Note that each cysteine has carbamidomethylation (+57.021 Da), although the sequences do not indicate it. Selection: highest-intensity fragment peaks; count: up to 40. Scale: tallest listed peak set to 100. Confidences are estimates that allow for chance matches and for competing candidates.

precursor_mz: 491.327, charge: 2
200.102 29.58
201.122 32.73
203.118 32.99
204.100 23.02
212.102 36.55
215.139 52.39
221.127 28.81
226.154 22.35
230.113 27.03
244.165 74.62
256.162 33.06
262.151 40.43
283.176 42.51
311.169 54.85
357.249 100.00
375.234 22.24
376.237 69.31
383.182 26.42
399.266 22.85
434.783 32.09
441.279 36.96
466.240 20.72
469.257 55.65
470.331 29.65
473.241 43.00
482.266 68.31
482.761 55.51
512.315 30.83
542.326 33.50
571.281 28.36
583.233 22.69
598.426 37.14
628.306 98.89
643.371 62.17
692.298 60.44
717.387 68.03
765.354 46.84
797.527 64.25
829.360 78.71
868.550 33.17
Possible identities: {"LAAQKLPIK": "99%"}
Formula: C46H84N12O11 | Monoisotopic mass: 980.6383 Da | From protein: Large ribosomal subunit protein uL16 (rplP, B1XJT2) | Position in protein: 120-128 | Neutral mass: 980.639 Da | Order taken from the database: P7-K9
Fragment assignments:
y3 357.25
y7 797.53
y5 598.43
int AQKL 441.28
y8 868.55
b3 256.16
y8(2+) 434.78
b5 512.32
y4 470.33
y7(2+) 399.27

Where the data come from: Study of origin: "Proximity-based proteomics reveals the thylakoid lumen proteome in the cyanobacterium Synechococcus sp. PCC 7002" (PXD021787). Species listed for the study: Synechococcus sp. and Picosynechococcus sp. PCC 7002. Conditions of this sample: strain: PCC 7002; material: cells; medium: A+ medium, 37 °C, continuous light; treatment: biotin-phenol 2.5 mM 30 min then H2O2 10 mM 1 min (APEX2 labelling); extract: streptavidin enrichment of biotinylated proteins, on-bead trypsin digest. Enzyme used for proteolysis: trypsin. Spectra from Q Exactive HF-X. Where isotope peaks gave a fragment's charge, it was converted to its singly charged m/z.